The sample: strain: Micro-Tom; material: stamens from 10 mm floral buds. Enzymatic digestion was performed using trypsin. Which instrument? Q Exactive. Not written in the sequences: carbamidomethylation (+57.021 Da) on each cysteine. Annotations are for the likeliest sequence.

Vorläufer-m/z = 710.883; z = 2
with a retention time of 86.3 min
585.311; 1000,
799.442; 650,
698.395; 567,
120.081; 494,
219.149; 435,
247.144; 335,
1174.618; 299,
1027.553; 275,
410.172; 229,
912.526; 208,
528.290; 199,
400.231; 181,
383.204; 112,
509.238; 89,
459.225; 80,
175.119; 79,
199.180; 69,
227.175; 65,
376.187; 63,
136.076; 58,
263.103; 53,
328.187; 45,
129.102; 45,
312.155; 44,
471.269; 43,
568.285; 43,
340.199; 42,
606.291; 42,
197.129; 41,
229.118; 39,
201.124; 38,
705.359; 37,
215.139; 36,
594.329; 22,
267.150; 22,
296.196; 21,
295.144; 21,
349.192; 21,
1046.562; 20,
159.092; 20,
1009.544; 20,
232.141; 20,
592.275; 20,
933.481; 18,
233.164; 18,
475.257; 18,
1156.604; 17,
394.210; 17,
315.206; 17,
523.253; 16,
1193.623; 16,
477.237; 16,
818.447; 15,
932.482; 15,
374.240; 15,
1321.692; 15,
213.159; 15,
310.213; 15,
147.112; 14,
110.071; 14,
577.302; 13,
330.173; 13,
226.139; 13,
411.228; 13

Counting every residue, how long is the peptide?
14 amino acid residues.

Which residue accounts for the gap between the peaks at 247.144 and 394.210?
The residue matching the gap of 147.066 is phenylalanine (F), residue mass 147.068.

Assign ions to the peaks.
m/z 175.119: y1
m/z 232.141: y2
m/z 400.231: y4
m/z 471.269: y5
m/z 528.290: y6
m/z 585.311: y7
m/z 698.395: y8
m/z 799.442: y9
m/z 912.526: y10
m/z 1027.553: y11
m/z 1174.618: y12
m/z 1321.692: y13
m/z 247.144: b2
m/z 394.210: b3
m/z 509.238: b4
m/z 383.204: y4-NH3
m/z 568.285: y7-NH3
m/z 1009.544: y11-H2O
m/z 1156.604: y12-H2O
m/z 705.359: b6-H2O
m/z 818.447: b7-H2O
m/z 932.482: b9-H2O
m/z 219.149: a2
m/z 197.129: internal-LT-H2O
m/z 201.124: internal-DL-CO
m/z 215.139: internal-LT
m/z 229.118: internal-DL
m/z 263.103: internal-FD
m/z 267.150: internal-FF-CO
m/z 295.144: internal-FF
m/z 376.187: internal-FDL
m/z 410.172: internal-FFD
m/z 477.237: internal-FDLT
m/z 523.253: internal-FFDL
m/z 120.081: Imm-F

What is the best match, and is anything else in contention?
VFFDLTIGGAPAGR, 99%